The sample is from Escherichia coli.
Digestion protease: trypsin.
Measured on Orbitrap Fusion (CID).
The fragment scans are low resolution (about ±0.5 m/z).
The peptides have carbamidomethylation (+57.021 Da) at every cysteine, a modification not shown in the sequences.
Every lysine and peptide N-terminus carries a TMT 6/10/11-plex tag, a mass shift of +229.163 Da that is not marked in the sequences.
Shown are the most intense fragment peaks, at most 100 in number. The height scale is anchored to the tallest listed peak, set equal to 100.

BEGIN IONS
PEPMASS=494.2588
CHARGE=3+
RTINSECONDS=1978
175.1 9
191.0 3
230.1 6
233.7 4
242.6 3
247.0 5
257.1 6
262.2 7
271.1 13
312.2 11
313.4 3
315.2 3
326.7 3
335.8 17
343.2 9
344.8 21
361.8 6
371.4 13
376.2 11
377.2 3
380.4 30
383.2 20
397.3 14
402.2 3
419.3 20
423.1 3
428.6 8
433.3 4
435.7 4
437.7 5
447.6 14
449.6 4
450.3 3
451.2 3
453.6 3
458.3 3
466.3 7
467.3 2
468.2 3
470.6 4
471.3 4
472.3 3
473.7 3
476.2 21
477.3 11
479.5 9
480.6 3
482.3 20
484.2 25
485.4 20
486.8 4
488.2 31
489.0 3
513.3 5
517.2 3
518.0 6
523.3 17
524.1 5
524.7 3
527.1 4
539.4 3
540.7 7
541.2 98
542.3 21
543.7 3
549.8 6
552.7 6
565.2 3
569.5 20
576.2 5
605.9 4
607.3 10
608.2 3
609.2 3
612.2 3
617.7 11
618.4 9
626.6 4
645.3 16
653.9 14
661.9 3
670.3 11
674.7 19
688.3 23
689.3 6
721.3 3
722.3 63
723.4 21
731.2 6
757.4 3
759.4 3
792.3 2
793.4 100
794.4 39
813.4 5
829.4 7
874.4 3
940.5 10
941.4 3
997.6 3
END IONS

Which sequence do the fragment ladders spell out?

Precursor m/z = 494.2588, charge = 3+, neutral mass = 1479.755 Da.

The y-ion series, read from the C-terminus, with a start of 19.018 (water plus a proton):
y1 175.1: +156.1 = R
y2 312.2: +137.1 = H
y3 383.2: +71.0 = A
y4 484.2: +101.0 = T
y5 541.2: +57.0 = G
y6 688.3: +147.1 = F
y7 759.4: +71.1 = A
y8 874.4: +115.0 = D
Mass difference, last y ion to MH+: 606.4 = an unassigned stretch

b ladder (N-terminus first), start = proton (1.007):
b2 476.2: +475.2 = a gap that may be D + M, or F + V, or M(+15.99) + V, after taking off the terminal +229.16 (this step gives no order)
b3 607.3: +131.1 = M
b4 722.3: +115.0 = D
b5 793.4: +71.1 = A
b6 940.5: +147.1 = F

Combined: [gap 475.2]MDAFGTAHR. These steps give only the mass of each gap.

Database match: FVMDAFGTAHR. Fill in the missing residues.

- (tmt)-FV: calculated 475.300, observed 475.2
The whole peptide comes to 1479.750 Da, against 1479.755 measured.

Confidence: firm
Labelled peaks: 175.1 y1+ +R | 312.2 y2+ +H | 383.2 y3+ +A | 484.2 y4+ +T | 541.2 y5+ +G | 271.1 y5++ | 688.3 y6+ +F | 344.8 y6++ | 759.4 y7+ +A | 380.4 y7++ | 874.4 y8+ +D | 437.7 y8++ | 552.7 y10++ +VM | 476.2 b2+ +FV | 607.3 b3+ +M | 722.3 b4+ +D | 793.4 b5+ +A | 397.3 b5++ | 940.5 b6+ +F | 653.9 b10++ | 523.3 y5-H2O+ | 670.3 y6-H2O+ | 428.6 y8-H2O++ | 335.8 y6-H2O++ or y9+++ | 488.2 precursor-H2O+++ | 524.1 y5-H2O+ isotope | 542.3 y5+ isotope | 608.2 b3+ isotope | 689.3 y6+ isotope | 723.4 b4+ isotope | 794.4 b5+ isotope | 941.4 b6+ isotope